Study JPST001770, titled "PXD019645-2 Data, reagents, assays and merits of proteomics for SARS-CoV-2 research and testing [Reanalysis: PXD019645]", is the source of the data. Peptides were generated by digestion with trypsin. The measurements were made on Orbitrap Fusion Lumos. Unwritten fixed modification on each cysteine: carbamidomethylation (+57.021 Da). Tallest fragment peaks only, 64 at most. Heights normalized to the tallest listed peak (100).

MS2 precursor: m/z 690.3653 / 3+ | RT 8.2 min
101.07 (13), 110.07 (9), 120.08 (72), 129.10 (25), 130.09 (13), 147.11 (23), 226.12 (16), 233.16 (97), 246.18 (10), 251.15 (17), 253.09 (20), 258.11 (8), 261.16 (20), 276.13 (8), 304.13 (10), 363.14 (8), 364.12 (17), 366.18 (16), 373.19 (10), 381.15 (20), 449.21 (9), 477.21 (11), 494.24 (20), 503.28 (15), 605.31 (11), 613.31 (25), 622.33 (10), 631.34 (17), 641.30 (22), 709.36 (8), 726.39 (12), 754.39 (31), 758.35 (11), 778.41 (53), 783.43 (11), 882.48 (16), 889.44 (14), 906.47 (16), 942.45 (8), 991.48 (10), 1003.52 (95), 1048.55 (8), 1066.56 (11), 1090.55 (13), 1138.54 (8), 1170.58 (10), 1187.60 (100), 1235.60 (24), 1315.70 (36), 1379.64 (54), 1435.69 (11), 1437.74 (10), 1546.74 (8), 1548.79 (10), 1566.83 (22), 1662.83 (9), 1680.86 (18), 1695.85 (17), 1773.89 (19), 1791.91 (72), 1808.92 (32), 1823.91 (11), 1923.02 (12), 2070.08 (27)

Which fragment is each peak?
y1 at 147.11; y2 at 246.18; y4 at 503.28; y5 at 631.34; y6 at 778.41; y7 at 906.47; y8 at 1003.52; y9 at 1090.55; y10 at 1187.60; y11 at 1315.70; y13^2+ at 783.43; y14 at 1680.86; y15 at 1808.92; b2 at 261.16; b5 at 641.30; b6 at 754.39; b7 at 882.48; b9 at 1066.56; b14 at 1695.85; b15 at 1823.91; y1-H2O at 129.10; y1-NH3 at 130.09; y7-NH3 at 889.44; y10-NH3 at 1170.58; y15-NH3 at 1791.91; b9-H2O at 1048.55; b13-H2O at 1548.79; a2 at 233.16; a5 at 613.31; a6 at 726.39; int PQ at 226.12; int HL at 251.15; int DH at 253.09; int QE at 258.11; int QF at 276.13; int DHL at 366.18; int PQF at 373.19; int QDH at 381.15; int IQDH at 494.24; int PQFQEQ at 758.35; Q immonium at 101.07; H immonium at 110.07; F immonium at 120.08

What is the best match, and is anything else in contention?
FIQDHLKPSPQFQEQVK
ID confidence: high
Lower-ranked matches: nothing close

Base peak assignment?
m/z 1187.60 is y10: the last 10 residues (PSPQFQEQVK), charge 1+.

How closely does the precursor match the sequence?
The computed m/z is 690.3653; the error is therefore -0.1 ppm.

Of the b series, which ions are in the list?
b2, b5, b6, b7, b9, b14 and b15.

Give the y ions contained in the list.
y1, y2, y4, y5, y6, y7, y8, y9, y10, y11, y13, y14 and y15.